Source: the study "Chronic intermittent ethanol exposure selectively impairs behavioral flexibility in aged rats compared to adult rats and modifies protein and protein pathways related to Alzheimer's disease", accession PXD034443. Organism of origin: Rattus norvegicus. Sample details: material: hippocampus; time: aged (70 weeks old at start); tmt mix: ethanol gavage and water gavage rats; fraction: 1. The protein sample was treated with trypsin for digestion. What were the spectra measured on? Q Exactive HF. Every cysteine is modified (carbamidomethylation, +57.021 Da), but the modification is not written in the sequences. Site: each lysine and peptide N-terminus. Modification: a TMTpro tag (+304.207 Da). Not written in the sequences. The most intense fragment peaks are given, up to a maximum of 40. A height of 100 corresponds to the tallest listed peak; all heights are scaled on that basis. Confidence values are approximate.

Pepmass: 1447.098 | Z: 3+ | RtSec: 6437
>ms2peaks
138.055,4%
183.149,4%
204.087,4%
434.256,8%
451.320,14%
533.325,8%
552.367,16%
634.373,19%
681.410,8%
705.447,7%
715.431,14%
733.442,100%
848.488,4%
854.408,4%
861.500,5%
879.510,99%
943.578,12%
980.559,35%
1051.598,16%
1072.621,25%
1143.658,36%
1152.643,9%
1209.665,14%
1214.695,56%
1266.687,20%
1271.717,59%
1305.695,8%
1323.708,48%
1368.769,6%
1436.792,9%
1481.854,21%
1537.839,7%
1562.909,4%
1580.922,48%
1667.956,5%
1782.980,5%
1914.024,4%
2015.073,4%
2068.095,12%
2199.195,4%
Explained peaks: 451.320 y1 +K | 552.367 y2 +T | 681.410 y3 +E | 879.510 y5 +PT | 980.559 y6 +T | 1051.598 y7 +A | 1152.643 y8 +T | 1209.665 y9 +G | 1266.687 y10 +G | 1323.708 y11 +G | 1436.792 y12 +L | 1537.839 y13 +T | 434.256 b1 +E | 533.325 b2 +V | 634.373 b3 +T | 733.442 b4 +V | 943.578 b6 +PL | 1072.621 b7 +E | 1143.658 b8 +A | 1214.695 b9 +A | 1271.717 b10 +G | 1368.769 b11 +P | 1481.854 b12 +L | 1580.922 b13 +V | 1667.956 b14 +S | 1782.980 b15 +D | 1914.024 b16 +M | 2015.073 b17 +T | 2199.195 b19 +AI | 861.500 y5-H2O | 1305.695 y11-H2O | 715.431 b4-H2O | 1562.909 b13-H2O | 2068.095 b18-H2O | 705.447 a4
Proposed sequence: EVTVPLEAAGPLVSDMTAILETEMTLGGGTATPTETK - confident, 99%
Monoisotopic mass: 4338.2723 Da
Intensity explained: 97%
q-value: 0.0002
Taxon: Rattus norvegicus
Measured neutral mass: 4338.272 Da
Order taken from the database: P5-L6, A18-I19, L20-M24, P33-T34